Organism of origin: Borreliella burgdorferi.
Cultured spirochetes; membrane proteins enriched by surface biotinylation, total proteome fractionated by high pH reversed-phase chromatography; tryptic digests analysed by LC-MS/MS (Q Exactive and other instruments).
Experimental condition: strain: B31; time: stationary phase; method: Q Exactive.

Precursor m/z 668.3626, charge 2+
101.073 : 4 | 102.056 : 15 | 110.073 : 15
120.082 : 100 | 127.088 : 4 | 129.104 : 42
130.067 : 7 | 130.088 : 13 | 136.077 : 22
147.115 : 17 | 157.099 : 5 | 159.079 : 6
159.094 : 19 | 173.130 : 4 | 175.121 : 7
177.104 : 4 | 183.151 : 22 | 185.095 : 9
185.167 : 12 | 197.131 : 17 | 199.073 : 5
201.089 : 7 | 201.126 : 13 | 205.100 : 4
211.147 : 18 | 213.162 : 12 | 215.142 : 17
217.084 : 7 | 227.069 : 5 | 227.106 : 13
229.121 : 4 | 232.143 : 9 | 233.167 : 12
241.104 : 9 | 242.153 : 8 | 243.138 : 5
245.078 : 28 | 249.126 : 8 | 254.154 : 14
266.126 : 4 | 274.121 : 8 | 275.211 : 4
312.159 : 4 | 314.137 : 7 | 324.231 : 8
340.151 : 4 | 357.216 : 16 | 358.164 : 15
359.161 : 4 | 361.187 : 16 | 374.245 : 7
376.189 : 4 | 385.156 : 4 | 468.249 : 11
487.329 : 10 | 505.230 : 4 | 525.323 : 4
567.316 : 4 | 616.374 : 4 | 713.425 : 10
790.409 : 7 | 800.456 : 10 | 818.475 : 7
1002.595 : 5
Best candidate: no peptide assigned
Precursor neutral mass: 1334.711 Da